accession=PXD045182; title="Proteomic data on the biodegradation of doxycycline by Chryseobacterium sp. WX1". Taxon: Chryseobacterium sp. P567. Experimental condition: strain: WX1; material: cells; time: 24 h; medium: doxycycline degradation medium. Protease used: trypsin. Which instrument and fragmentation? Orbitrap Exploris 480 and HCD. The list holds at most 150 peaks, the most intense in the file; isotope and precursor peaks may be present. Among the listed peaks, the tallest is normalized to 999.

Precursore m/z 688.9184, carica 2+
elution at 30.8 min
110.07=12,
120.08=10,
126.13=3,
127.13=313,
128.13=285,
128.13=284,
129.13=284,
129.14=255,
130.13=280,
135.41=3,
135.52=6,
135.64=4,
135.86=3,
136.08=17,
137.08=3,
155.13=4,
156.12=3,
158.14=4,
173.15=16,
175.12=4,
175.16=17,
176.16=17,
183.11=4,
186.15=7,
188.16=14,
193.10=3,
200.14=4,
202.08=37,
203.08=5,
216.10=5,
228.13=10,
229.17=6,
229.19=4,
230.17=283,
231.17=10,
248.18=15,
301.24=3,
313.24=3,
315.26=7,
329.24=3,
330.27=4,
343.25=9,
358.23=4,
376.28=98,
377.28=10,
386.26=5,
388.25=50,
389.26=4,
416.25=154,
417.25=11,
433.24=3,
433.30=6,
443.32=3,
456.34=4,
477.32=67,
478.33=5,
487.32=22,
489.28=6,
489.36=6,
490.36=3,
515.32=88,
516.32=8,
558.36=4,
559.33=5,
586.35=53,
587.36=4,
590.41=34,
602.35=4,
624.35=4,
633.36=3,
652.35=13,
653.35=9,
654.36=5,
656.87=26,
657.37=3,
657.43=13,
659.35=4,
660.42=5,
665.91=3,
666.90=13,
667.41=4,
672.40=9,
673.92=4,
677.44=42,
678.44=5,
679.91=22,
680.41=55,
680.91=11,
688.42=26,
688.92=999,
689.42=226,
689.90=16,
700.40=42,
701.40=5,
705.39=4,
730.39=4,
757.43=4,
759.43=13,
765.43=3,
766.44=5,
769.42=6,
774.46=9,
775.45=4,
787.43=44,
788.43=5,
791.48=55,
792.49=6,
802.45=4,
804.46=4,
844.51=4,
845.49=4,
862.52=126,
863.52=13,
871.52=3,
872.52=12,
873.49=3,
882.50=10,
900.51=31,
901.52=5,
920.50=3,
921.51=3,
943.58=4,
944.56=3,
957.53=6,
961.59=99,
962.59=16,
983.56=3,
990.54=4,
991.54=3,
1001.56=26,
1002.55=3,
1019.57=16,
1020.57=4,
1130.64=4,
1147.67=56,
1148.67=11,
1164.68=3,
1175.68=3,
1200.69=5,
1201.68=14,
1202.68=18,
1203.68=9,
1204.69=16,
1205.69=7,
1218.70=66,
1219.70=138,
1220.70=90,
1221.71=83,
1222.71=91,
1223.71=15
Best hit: (+229.16)-WVANSLTK(+229.16)
Confidence in the match: almost certain, 99%
Other possibilities: none
Precursor mass error: -0.5 ppm
Matched intensity: 79%
Bond coverage: 7 of 7
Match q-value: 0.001
Protein match: Uncharacterized protein (EU348_00715, A0A411DHD3)
Protein positions: 192-199
Measured neutral mass: 1375.822 Da
Stretches of unproven order: none
Fragment annotation:
m/z 126.13: reporter ion
m/z 127.13: reporter ion
m/z 128.13: reporter ion
m/z 128.13: reporter ion
m/z 129.13: reporter ion
m/z 129.14: reporter ion
m/z 130.13: reporter ion
m/z 230.17: cleaved tag
m/z 231.17: cleaved tag isotope
m/z 376.28: y1
m/z 377.28: y1 isotope
m/z 388.25: a1
m/z 389.26: a1 isotope
m/z 416.25: b1
m/z 417.25: b1 isotope
m/z 477.32: y2
m/z 478.33: y2 isotope
m/z 487.32: a2
m/z 515.32: b2
m/z 516.32: b2 isotope
m/z 558.36: a3
m/z 586.35: b3
m/z 587.36: b3 isotope
m/z 590.41: y3
m/z 672.40: a4
m/z 677.44: y4
m/z 678.44: y4 isotope
m/z 679.91: precursor-18^2+
m/z 680.41: precursor-17^2+
m/z 680.91: precursor-17^2+ isotope
m/z 688.92: precursor^2+
m/z 689.42: precursor^2+ isotope
m/z 700.40: b4
m/z 701.40: b4 isotope
m/z 759.43: a5
m/z 769.42: b5-18
m/z 774.46: y5-17
m/z 787.43: b5
m/z 788.43: b5 isotope
m/z 791.48: y5
m/z 792.49: y5 isotope
m/z 844.51: y6-18
m/z 845.49: y6-17
m/z 862.52: y6
m/z 863.52: y6 isotope
m/z 872.52: a6
m/z 882.50: b6-18
m/z 900.51: b6
m/z 901.52: b6 isotope
m/z 943.58: y7-18
m/z 944.56: y7-17
m/z 961.59: y7
m/z 962.59: y7 isotope
m/z 983.56: b7-18
m/z 1001.56: b7